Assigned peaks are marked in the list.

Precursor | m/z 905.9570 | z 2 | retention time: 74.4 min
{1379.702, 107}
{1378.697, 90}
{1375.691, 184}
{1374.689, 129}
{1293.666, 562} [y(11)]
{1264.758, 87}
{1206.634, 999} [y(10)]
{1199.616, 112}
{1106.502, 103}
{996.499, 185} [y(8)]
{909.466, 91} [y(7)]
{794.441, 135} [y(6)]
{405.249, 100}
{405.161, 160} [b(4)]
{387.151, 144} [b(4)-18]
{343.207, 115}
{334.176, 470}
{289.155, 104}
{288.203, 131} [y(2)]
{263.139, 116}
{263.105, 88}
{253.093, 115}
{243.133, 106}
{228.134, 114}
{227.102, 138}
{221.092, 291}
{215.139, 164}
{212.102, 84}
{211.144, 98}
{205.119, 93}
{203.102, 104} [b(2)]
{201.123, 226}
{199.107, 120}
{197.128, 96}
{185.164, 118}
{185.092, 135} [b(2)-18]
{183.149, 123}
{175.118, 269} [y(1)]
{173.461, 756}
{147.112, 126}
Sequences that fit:
1) TTDSLSPLSDYITELR (confidence 99%)
Mods: none; Formula: C78H127N19O30; Precursor mass error: -0.1 ppm; Share of listed intensity explained: 39%; Cleavages seen: 9 of 15; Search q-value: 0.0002; Observed mass: 1809.899 Da; Order not fixed by the main ion series: D3-S4, P7-L8, Y11-E14

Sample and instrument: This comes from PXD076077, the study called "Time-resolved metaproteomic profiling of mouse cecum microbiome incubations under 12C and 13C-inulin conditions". Enzyme used for proteolysis: trypsin. The instrument in this experiment was Orbitrap Fusion; ions were fragmented by HCD.